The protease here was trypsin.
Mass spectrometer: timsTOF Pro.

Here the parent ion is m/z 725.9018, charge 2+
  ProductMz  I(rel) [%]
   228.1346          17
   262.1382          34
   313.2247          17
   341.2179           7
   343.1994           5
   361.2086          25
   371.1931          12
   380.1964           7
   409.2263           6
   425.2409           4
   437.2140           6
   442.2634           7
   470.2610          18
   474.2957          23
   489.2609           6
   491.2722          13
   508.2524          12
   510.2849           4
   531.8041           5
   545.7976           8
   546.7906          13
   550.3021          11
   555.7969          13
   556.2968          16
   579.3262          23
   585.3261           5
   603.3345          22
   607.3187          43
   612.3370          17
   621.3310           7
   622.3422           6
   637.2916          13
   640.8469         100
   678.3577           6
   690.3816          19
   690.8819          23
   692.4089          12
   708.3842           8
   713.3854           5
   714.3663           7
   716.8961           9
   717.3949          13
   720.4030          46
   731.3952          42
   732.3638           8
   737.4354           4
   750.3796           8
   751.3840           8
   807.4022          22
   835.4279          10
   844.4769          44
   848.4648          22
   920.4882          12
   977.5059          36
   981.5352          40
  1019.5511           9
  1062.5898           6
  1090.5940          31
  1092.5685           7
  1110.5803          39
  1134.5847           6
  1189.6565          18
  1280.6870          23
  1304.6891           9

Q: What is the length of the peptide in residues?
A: The peptide has 13 residues.

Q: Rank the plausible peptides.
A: AIGVEHIQELVDK
Estimated confidence: confident
Not ruled out: none

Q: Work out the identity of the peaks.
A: 720.4030 -> b7+ | 844.4769 -> y7+ | 607.3187 -> b6+ | 731.3952 -> y6+ | 981.5352 -> y8+ | 1110.5803 -> y9+ | 977.5059 -> b9+ | 262.1382 -> y2+ | 1090.5940 -> b10+ | 361.2086 -> y3+ | 474.2957 -> y4+ | 579.3262 -> a6+ | 690.8819 -> y12++ iso1 | 848.4648 -> b8+ | 603.3345 -> y5+ | 690.3816 -> y12++ | 1189.6565 -> b11+ | 470.2610 -> b5+ | 313.2247 -> a4+ | 556.2968 -> y9++ iso1 | 491.2722 -> y8++ | 546.7906 -> y9-H2O++ | 717.3949 -> precursor-NH3++ | 555.7969 -> y9++ | 692.4089 -> a7+ | 508.2524 -> internal EHIQ | 371.1931 -> internal IQE | 1304.6891 -> b12+ | 716.8961 -> precursor-H2O++ | 545.7976 -> b10++ | 380.1964 -> internal EHI | 341.2179 -> b4+ | 1092.5685 -> y9-H2O+ | 714.3663 -> y6-NH3+ | 442.2634 -> a5+ | 489.2609 -> b9++ | 1062.5898 -> a10+ | 585.3261 -> y5-H2O+ | 713.3854 -> y6-H2O+ | 343.1994 -> y3-H2O+

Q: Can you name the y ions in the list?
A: y2, y3, y4, y5, y6, y7, y8, y9 and y12.

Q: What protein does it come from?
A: Protein-L-isoaspartate O-methyltransferase (IZO911_LOCUS37509, A0A815IJI5, Adineta steineri), residues 132 to 144 (shared; other genes: 3).

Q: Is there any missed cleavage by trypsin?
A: None.

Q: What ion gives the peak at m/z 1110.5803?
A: m/z 1110.5803 corresponds to y9+, i.e. the last 9 residues (EHIQELVDK), charge 1+.